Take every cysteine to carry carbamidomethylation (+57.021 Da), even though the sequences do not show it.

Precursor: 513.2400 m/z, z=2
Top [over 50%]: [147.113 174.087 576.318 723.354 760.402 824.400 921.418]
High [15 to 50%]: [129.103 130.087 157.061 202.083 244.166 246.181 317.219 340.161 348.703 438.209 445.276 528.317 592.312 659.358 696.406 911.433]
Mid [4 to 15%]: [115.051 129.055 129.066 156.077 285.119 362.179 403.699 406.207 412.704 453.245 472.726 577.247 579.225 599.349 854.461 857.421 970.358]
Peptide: NSTM[+15.9949]MQAVK [55%] or NSTMM[+15.9949]QAVK [45%]
The doubt is over which residue is modified.
Measured neutral mass: 1024.465 Da
Fragment matches (top candidate): y1 (147.113) | y2 (246.181) | y3 (317.219) | y4 (445.276) | y5 (576.318) | y6 (723.354) | y6^2+ (362.179) | y7 (824.400) | y7^2+ (412.704) | y8 (911.433) | b2 (202.083) | y1-H2O (129.103) | y1-NH3 (130.087) | y6-CH4SO (659.358) | y7-CH4SO (760.402) | y7-H2O^2+ (403.699) | b3-H2O (285.119) | a2 (174.087)

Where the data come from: Sample organism: Homo sapiens. The peptides come from proteins digested with trypsin. Fragmentation method: HCD.